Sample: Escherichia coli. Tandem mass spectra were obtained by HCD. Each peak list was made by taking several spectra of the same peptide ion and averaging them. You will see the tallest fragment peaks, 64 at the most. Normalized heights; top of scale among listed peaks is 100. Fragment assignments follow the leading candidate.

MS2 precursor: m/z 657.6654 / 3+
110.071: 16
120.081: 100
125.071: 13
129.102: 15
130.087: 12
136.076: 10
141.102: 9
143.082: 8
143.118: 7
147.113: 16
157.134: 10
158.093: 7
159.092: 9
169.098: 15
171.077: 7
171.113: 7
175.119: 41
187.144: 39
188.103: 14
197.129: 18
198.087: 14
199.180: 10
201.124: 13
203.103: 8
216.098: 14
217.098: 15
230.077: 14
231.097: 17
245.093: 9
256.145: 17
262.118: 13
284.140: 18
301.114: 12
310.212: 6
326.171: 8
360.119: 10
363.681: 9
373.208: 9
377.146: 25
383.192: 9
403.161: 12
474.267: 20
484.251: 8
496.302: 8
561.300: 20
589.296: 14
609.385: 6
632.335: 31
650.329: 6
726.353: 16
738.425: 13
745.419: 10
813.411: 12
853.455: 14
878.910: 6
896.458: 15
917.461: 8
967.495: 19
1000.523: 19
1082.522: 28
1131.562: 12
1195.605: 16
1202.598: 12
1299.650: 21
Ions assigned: {"110.071": "immonium H", "120.081": "immonium F", "158.093": "y1-NH3", "175.119": "y1", "245.093": "b2-H2O", "360.119": "b3-H2O", "363.681": "y6++", "474.267": "y4", "484.251": "y9++", "589.296": "y5", "726.353": "y6", "896.458": "y8", "967.495": "y9", "1082.522": "y10", "1195.605": "y11"}
ID: FN(deam)DAITLIDAGLHDLADR
How sure: 0.90
Molecular formula: C86H135N23O30
Cleavages seen: 8 of 17
Source protein: Phosphoribosyl 1,2-cyclic phosphate phosphodiesterase (phnP, P16692)
Protein positions: 46-63